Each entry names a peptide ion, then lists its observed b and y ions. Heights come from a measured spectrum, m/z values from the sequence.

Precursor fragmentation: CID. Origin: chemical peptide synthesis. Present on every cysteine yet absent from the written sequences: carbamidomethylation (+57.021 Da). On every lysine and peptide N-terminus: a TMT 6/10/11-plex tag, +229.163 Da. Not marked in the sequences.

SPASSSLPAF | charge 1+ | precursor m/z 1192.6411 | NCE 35
485.292 3 b3 | 572.324 5 b4 | 659.356 10 b5
746.388 44 b6 | 859.472 100 b7 | 876.446 10 y9
956.525 4 b8 | 1027.562 19 b9

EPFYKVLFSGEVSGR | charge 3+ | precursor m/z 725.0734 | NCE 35
302.656 2 y6 2+ | 319.172 1 y3 | 359.213 22 b1
418.241 13 y4 | 419.706 3 y8 2+ | 547.283 1 y5
562.331 22 b5 2+ | 603.334 3 b3 | 604.305 6 y6
611.865 23 b6 2+ | 668.407 35 b7 2+ | 691.337 14 y7
704.411 8 y11 2+ | 741.942 15 b8 2+ | 766.397 2 b4
785.943 12 y12 2+ | 813.968 3 b10 2+ | 838.405 14 y8
859.477 2 y13 2+ | 878.490 18 b11 2+ | 908.004 100 y14 2+
928.024 11 b12 2+ | 951.489 13 y9 | 971.540 6 b13 2+
1000.051 8 b14 2+ | 1050.558 4 y10

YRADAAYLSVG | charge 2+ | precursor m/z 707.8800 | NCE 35
439.240 5 b6 2+ | 511.767 1 y10 2+ | 520.772 29 b7 2+
538.287 2 y5 | 549.335 2 b2 | 577.314 58 b8 2+
620.372 2 b3 | 620.830 100 b9 2+ | 670.364 51 b10 2+
680.361 4 y7 | 735.399 17 b4 | 806.436 2 b5
877.473 6 b6 | 1040.536 9 b7 | 1153.620 12 b8
1240.652 5 b9

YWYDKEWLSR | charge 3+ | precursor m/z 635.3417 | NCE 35
262.151 2 y2 | 375.235 5 y3 | 393.234 16 b1
524.311 100 y6 2+ | 561.314 39 y4 | 579.313 15 b2
581.825 8 y7 2+ | 607.834 34 b5 2+ | 663.356 13 y8 2+
672.355 90 b6 2+ | 690.357 5 y5 | 742.376 6 b3
756.396 48 y9 2+ | 765.395 55 b7 2+ | 821.937 40 b8 2+
857.403 74 b4 | 865.453 44 b9 2+

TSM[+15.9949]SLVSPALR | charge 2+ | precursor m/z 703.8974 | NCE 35
272.166 3 y5 2+ | 288.203 9 y2 | 331.218 54 b1
359.240 5 y3 | 378.242 2 y7 2+ | 418.250 41 b2
421.758 5 y8 2+ | 456.293 68 y4 | 538.792 1 y10 2+
543.325 91 y5 | 565.285 18 b3 | 642.393 62 y6
652.317 21 b4 | 755.477 51 y7 | 765.401 45 b5
842.509 73 y8 | 864.470 100 b6 | 951.502 96 b7
989.545 18 y9 | 1076.577 46 y10 | 1119.592 24 b9
1232.676 47 b10